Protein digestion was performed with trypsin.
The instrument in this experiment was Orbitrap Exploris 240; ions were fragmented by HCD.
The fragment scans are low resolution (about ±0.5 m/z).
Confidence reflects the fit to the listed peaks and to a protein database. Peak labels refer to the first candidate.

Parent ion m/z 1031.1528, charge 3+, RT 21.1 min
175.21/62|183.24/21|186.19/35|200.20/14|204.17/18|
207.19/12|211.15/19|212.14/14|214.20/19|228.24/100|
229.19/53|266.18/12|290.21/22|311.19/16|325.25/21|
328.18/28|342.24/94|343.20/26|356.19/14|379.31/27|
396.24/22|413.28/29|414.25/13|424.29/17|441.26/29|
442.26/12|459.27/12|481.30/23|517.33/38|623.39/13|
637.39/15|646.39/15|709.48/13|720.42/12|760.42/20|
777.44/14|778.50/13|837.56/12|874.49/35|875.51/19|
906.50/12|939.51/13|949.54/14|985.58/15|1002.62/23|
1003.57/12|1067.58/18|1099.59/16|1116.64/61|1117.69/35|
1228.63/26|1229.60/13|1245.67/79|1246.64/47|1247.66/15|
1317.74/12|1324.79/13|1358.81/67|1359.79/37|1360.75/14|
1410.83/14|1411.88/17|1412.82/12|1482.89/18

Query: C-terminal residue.
Arginine, R.

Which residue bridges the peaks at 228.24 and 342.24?
With a residue mass of 114.04, asparagine (N) matches the gap of 114.00.

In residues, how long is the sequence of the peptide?
26 residues.

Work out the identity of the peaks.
{"y1": 175.21, "a2": 200.20, "b2-17": 211.15, "b2": 228.24, "y2": 290.21, "b3-17": 325.25, "b3": 342.24, "b4-17": 424.29, "b4": 441.26, "b4 M+1": 442.26, "y4": 517.33, "y10^2": 623.39, "y5": 646.39, "y6": 760.42, "y13-18^2": 777.44, "y7": 874.49, "y7 M+1": 875.51, "y8-17": 985.58, "y8": 1002.62, "y8 M+1": 1003.57, "y9-17": 1099.59, "y9": 1116.64, "y9 M+1": 1117.69, "y10-17": 1228.63, "y10-17 M+1": 1229.60, "y10": 1245.67, "y10 M+1": 1246.64, "y11": 1358.81, "y11 M+1": 1359.79}

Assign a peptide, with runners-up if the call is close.
INNVQDTNIHQENNVIENQNNENIDR
Certainty: 0.99
Lower-ranked matches: nothing close

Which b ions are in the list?
b2, b3 and b4.

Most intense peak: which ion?
That's b2 at m/z 228.24, in other words the first 2 residues (IN), charge 1+.

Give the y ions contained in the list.
y1, y2, y4, y5, y6, y7, y8, y9, y10 and y11.